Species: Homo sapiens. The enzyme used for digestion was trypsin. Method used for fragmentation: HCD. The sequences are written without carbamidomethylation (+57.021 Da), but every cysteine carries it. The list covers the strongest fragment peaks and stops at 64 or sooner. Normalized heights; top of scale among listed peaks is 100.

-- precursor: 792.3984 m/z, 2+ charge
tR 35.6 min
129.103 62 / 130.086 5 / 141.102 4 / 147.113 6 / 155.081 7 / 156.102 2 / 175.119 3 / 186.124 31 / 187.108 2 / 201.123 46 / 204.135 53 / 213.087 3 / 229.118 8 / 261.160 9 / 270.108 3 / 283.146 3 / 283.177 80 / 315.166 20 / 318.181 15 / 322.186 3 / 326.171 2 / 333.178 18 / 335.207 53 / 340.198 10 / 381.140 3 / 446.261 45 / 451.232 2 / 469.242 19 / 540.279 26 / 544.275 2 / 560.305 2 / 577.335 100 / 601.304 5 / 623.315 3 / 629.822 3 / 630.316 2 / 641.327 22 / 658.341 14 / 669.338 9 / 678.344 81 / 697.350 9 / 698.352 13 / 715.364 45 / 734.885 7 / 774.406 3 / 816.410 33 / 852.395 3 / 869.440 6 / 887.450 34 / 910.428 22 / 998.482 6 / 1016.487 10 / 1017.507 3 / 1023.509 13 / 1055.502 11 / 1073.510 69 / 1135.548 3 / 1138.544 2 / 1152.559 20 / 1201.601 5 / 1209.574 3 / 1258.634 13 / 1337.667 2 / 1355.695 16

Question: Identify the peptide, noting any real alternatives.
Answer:
#1 DIPGKGEATGPDLEGK - almost certain, 99%

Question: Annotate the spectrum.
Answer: 129.103 y1-H2O+, 130.086 y1-NH3+, 147.113 y1+, 155.081 PG internal, 186.124 y2-H2O+, 187.108 y2-NH3+, 201.123 a2+, 204.135 y2+, 213.087 PD internal, 229.118 b2+, 270.108 GPD internal, 283.177 PGK internal, 315.166 y3-H2O+, 326.171 b3+, 333.178 y3+, 340.198 PGKG internal, 446.261 y4+, 469.242 PGKGE internal, 540.279 PGKGEA internal, 601.304 y12++, 629.822 y13++, 658.341 y6+, 669.338 y14-H2O++, 678.344 y14++, 697.350 b7+, 715.364 y7+, 734.885 y15++, 816.410 y8+, 869.440 b9+, 887.450 y9+, 998.482 y10-H2O+, 1016.487 y10+, 1023.509 b11+, 1055.502 y11-H2O+, 1073.510 y11+, 1138.544 b12+, 1201.601 y12+, 1258.634 y13+, 1337.667 y14-H2O+, 1355.695 y14+

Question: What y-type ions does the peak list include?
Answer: y1, y2, y3, y4, y6, y7, y8, y9, y10, y11, y12, y13, y14 and y15.

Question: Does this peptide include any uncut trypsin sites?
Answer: Total missed: 1 (after K5).

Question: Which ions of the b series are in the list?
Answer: b2, b3, b7, b9, b11 and b12.

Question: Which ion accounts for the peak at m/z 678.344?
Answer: That's y14++ at m/z 678.344, in other words the last 14 residues (PGKGEATGPDLEGK), charge 2+.